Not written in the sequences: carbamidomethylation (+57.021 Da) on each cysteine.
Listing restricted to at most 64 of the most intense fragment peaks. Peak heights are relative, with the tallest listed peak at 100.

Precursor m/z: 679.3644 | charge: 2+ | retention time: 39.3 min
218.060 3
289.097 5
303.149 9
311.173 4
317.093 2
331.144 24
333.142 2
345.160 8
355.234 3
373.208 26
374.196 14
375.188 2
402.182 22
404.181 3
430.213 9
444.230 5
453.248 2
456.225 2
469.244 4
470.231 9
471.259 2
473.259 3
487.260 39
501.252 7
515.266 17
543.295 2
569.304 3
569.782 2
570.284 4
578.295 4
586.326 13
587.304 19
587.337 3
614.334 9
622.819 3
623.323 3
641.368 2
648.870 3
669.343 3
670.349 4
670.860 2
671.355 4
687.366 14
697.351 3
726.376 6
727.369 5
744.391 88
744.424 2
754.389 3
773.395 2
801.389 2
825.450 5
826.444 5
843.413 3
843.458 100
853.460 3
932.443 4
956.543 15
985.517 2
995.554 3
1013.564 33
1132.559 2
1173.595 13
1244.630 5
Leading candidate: LACGIVGTVNPEK
Chance of being right: 0.99
Modified residues: only the fixed ones | Chemical formula: C58H100N16O19S | Error: +5.2 ppm | Share of listed intensity explained: 76% | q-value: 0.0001 | Stretches of unproven order: V9-N10, P11-K13
Peak labels:
373.208	y3
586.326	y5
687.366	y6
744.391	y7
843.458	y8
956.543	y9
1013.564	y10
1173.595	y11
587.304	y11(2+)
1244.630	y12
622.819	y12(2+)
345.160	b3
402.182	b4
515.266	b5
614.334	b6
671.355	b7
985.517	b10
469.244	y4-H2O
726.376	y7-H2O
727.369	y7-NH3
825.450	y8-H2O
995.554	y10-H2O
578.295	y11-H2O(2+)
754.389	b8-H2O
853.460	b9-H2O
218.060	internal-CG
289.097	internal-ACG
311.173	internal-VNP
331.144	internal-CGI
430.213	internal-CGIV
623.323	y12(2+) isotope

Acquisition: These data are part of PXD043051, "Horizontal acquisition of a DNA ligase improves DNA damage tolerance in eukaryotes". In terms of species, the sample is from Adineta vaga. The sample: material: whole animal soluble protein extract. The peptides result from digestion with trypsin. Instrument = timsTOF Pro.